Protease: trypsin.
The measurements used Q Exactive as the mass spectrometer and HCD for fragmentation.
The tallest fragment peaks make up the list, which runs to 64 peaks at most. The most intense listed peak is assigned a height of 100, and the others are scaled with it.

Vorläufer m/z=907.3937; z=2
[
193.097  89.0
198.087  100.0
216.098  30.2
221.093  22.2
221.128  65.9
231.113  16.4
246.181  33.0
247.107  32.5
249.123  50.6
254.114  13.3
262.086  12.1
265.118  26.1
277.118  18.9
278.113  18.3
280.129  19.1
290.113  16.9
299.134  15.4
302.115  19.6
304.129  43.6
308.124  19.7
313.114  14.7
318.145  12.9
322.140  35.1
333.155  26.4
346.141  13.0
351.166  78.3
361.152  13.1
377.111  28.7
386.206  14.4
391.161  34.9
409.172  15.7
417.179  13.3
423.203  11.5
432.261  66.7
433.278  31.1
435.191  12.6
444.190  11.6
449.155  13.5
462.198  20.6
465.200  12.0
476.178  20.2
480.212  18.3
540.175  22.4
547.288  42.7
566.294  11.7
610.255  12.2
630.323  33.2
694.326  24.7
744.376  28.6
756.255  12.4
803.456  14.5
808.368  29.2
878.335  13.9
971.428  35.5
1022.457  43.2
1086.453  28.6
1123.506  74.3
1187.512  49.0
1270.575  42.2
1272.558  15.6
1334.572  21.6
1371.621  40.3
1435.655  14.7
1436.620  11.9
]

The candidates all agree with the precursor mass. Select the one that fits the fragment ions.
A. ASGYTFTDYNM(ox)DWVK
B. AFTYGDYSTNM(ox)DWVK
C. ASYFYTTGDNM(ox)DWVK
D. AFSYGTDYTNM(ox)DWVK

Result: A, ASGYTFTDYNM(ox)DWVK. Matched b and y ions by option: 11 for A, 5 for B, 7 for C and 6 for D.

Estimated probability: 0.99
What each peak is:
| m/z | ion |
|---|---|
| 246.18 | y2 |
| 432.26 | y3 |
| 547.29 | y4 |
| 694.33 | y5 |
| 808.37 | y6 |
| 971.43 | y7 |
| 1086.45 | y8 |
| 1187.51 | y9 |
| 1334.57 | y10 |
| 216.10 | b3 |
| 480.21 | b5 |
| 630.32 | y5-CH4SO |
| 1022.46 | y8-CH4SO |
| 1123.51 | y9-CH4SO |
| 1270.58 | y10-CH4SO |
| 1371.62 | y11-CH4SO |
| 198.09 | b3-H2O |
| 361.15 | b4-H2O |
| 462.20 | b5-H2O |
| 290.11 | internal-SGY-H2O |
| 304.13 | internal-GYT-H2O |
| 308.12 | internal-SGY |
| 322.14 | internal-GYT |
| 377.11 | internal-NM(ox)D |
| 409.17 | internal-SGYT |
| 465.20 | internal-TFTD |
| 540.18 | internal-DYNM(ox) |